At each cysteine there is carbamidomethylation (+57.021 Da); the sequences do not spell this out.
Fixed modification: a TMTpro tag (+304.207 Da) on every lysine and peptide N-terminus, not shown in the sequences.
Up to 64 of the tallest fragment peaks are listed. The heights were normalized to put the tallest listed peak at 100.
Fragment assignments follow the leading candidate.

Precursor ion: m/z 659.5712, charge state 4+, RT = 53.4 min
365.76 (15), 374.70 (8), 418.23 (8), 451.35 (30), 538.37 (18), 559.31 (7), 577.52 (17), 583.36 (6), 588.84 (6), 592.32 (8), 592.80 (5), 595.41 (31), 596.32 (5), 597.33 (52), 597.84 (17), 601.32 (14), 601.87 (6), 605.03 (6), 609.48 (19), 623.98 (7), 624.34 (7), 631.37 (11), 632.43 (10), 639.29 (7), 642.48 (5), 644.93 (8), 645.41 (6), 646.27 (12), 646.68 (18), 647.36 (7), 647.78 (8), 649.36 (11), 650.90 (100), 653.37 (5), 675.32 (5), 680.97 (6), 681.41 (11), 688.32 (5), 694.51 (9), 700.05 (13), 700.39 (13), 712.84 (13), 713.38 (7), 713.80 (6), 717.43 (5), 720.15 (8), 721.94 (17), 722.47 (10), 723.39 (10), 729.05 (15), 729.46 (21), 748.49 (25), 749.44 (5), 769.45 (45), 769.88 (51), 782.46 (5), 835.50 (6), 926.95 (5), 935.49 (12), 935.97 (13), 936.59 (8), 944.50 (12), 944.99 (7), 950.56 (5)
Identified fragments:
451.35	y1
538.37	y2
595.41	y3
596.32	y3 13C
597.33	b8^2
601.32	y8^2
631.37	b3-H2O
649.36	b3
721.94	y10^2
748.49	b4
749.44	b4 13C
782.46	b11^2
835.50	b5
935.49	y14-H2O^2
944.50	y14^2
950.56	b6
Proposed peptide: DQTVSDNELQEM(+15.99)SDQGSK
Reliability: 99%
Not ruled out: n/a
Modifications: oxidation on M12
Calculated monoisotopic mass: 2634.2576 Da
Matched intensity: 30%
Bond coverage: 10 of 17
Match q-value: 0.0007
Source protein: Clusterin (CLU, A0A5F7ZJ02)
Residues: 63-80
Measured neutral mass: 2634.256 Da
Cleavage: one end was not made by the enzyme
Stretches of unproven order: D1-T3, N7-E8, L9-Q10, M12-Q15

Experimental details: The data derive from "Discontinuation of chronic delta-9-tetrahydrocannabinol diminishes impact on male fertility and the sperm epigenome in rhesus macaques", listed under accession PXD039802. The sample was obtained from Macaca mulatta. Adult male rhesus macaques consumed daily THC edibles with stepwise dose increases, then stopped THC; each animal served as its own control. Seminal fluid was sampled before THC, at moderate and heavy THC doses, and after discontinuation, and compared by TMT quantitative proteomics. Recorded for this sample: run type: fraction series; material: seminal fluid; mixed conditions: pre-THC, moderate THC, heavy THC and post-discontinuation samples plus pooled reference. Proteins were digested with trypsin. The mass spectrometer was Orbitrap Fusion. Fragment m/z values are accurate only to about 0.5.